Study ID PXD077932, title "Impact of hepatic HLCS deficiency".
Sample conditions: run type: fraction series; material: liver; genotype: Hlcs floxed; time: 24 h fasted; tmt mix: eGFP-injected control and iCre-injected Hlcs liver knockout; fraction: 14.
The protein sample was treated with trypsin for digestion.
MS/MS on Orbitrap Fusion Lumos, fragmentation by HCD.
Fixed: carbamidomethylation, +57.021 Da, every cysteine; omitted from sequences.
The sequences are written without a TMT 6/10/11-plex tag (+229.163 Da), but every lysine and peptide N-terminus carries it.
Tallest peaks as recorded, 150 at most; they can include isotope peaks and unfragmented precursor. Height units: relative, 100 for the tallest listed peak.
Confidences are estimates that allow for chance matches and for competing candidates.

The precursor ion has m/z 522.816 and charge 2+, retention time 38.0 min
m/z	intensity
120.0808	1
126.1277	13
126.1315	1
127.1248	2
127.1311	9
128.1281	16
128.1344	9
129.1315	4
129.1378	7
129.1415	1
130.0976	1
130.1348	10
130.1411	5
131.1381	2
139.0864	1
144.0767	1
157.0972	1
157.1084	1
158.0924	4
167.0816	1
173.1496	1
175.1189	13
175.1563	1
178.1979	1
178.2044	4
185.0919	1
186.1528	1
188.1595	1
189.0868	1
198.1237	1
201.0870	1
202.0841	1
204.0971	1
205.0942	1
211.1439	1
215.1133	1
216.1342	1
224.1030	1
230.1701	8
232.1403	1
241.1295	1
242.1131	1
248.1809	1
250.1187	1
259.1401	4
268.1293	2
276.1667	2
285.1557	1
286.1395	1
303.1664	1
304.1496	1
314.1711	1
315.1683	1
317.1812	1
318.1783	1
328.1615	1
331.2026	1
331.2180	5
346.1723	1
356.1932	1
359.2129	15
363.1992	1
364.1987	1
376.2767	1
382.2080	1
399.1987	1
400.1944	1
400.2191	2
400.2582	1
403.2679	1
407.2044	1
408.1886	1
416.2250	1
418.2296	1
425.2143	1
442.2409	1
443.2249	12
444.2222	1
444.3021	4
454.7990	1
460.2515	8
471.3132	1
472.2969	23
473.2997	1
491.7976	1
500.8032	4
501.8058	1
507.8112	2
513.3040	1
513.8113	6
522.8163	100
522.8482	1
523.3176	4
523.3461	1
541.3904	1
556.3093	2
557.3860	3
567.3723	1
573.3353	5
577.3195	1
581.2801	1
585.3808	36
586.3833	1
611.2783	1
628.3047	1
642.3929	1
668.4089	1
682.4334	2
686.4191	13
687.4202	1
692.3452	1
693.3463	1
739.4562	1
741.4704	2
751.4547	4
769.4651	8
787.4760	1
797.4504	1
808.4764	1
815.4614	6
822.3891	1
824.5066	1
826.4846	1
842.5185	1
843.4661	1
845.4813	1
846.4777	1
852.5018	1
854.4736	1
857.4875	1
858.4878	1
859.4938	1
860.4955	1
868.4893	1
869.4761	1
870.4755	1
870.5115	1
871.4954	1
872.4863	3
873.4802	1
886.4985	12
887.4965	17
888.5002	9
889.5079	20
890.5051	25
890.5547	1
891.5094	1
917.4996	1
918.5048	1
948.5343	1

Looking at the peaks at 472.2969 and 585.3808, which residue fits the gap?
Gap 113.0839: leucine or isoleucine (L/I), residue mass 113.0841.

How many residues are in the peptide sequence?
A total of 7 residues.

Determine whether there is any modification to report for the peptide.
The answer is no.

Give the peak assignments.
175.1189 [y1 +R] | 276.1667 [y2 +T] | 363.1992 [y3 +S] | 460.2515 [y4 +P] | 573.3353 [y5 +L] | 686.4191 [y6 +I] | 359.2129 [b1 +E] | 472.2969 [b2 +I] | 585.3808 [b3 +L] | 682.4334 [b4 +P] | 769.4651 [b5 +S] | 870.5115 [b6 +T] | 157.1084 [y1-H2O] | 158.0924 [y1-NH3] | 259.1401 [y2-NH3] | 346.1723 [y3-NH3] | 442.2409 [y4-H2O] | 443.2249 [y4-NH3] | 556.3093 [y5-NH3] | 668.4089 [y6-H2O] | 567.3723 [b3-H2O] | 751.4547 [b5-H2O] | 852.5018 [b6-H2O] | 331.2180 [a1] | 444.3021 [a2] | 557.3860 [a3] | 741.4704 [a5] | 842.5185 [a6] | 513.8113 [prec-H2O++] | 522.8163 [prec++] | 157.0972 [int PS-CO] | 167.0816 [int PS-H2O] | 185.0919 [int PS] | 189.0868 [int ST] | 211.1439 [int LP] | 268.1293 [int PST-H2O] | 286.1395 [int PST] | 230.1701 [intact tag] | 126.1277 [tag reporter] | 126.1315 [tag reporter] | 127.1248 [tag reporter] | 127.1311 [tag reporter] | 128.1281 [tag reporter] | 128.1344 [tag reporter] | 129.1315 [tag reporter] | 129.1378 [tag reporter] | 129.1415 [tag reporter] | 130.1348 [tag reporter] | 130.1411 [tag reporter] | 131.1381 [tag reporter] | 473.2997 [b2 isotope] | 523.3176 [prec++ isotope] | 586.3833 [b3 isotope] | 687.4202 [y6 isotope]

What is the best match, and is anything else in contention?
1. EILPSTR - very strong, 99%

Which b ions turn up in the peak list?
b1, b2, b3, b4, b5 and b6.

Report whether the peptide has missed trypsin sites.
The peptide contains none.